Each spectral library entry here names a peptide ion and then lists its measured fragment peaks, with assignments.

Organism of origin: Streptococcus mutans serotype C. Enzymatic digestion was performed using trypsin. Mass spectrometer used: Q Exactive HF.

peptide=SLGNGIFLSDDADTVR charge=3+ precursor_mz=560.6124
[120.08,100] imm(F); [129.10,20]; [130.09,6]; [136.08,32];
[143.12,4]; [145.10,3]; [147.11,14]; [157.06,3];
[157.13,5]; [159.09,5]; [173.09,3]; [173.13,31] a2;
[174.09,4]; [175.12,19] y1; [183.11,23] b2-H2O; [185.13,6];
[187.14,6]; [197.13,4]; [199.18,4]; [201.12,18] b2;
[215.14,3]; [216.80,20]; [219.11,58]; [227.18,3];
[233.16,3]; [248.16,14]; [261.16,3]; [267.12,33];
[295.11,4]; [304.13,5]; [319.20,4]; [334.14,5];
[375.23,13] y3; [394.17,4]; [466.26,6]; [469.26,5];
[490.26,6] y4; [537.30,17]; [598.30,13]; [648.34,6];
[663.31,4]; [664.31,6]; [665.33,4]; [666.36,4];
[676.33,12] y6; [697.37,26]; [791.35,5] y7; [808.39,4];
[826.41,57]; [866.39,5]; [878.38,21] y8; [920.44,12];
[957.44,16]; [991.47,3] y9
P(correct): 99%